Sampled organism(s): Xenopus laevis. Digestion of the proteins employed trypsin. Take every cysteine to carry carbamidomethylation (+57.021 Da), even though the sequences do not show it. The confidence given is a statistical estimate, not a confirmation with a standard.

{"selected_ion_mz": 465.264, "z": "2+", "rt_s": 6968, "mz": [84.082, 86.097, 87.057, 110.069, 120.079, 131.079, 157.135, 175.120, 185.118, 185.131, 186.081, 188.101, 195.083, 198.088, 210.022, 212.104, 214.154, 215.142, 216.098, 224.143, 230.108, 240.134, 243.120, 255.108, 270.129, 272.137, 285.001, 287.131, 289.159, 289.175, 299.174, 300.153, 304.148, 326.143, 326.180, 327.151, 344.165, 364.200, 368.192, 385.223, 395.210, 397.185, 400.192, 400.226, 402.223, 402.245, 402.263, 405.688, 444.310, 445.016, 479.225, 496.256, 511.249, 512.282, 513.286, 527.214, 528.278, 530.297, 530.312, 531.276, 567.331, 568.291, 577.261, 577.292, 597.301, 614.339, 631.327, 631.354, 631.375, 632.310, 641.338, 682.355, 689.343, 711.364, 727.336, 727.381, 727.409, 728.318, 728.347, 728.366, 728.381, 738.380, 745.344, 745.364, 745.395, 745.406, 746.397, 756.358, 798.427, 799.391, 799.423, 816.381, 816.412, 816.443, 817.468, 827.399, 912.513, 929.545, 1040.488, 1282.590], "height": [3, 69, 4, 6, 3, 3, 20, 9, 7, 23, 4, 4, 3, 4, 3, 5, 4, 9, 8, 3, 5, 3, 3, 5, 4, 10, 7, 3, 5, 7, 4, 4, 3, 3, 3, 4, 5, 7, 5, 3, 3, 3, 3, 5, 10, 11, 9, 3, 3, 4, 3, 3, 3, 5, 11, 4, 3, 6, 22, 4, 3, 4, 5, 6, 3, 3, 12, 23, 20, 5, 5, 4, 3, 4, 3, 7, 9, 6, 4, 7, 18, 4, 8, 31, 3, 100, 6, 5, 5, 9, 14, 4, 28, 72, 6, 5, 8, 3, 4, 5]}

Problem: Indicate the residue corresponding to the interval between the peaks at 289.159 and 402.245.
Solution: A gap of 113.086 fits leucine or isoleucine (L/I), residue mass 113.084.

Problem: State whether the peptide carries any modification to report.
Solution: No modification to report.

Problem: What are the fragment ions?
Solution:
175.120 → y1
289.159 → y2
402.245 → y3
530.297 → y4
631.354 → y5
745.395 → y6
816.443 → y7
185.131 → b2
299.174 → b3
400.226 → b4
528.278 → b5
641.338 → b6
272.137 → y2-NH3
385.223 → y3-NH3
513.286 → y4-NH3
614.339 → y5-NH3
727.381 → y6-H2O
728.366 → y6-NH3
364.200 → y6-H2O^2+
798.427 → y7-H2O
799.391 → y7-NH3
400.192 → y7-NH3^2+
511.249 → b5-NH3
738.380 → b7-NH3
157.135 → a2
287.131 → int ANT
86.097 → Imm-L/I
87.057 → Imm-N

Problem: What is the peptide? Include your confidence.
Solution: {"IANTQLNR": 0.99}

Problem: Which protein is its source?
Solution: Kinesin-like protein KIF23 (kif23.L, A0A8J0UKM6), residues 304 to 311; number of other genes with the same peptide: 3.

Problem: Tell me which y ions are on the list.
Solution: y1, y2, y3, y4, y5, y6 and y7.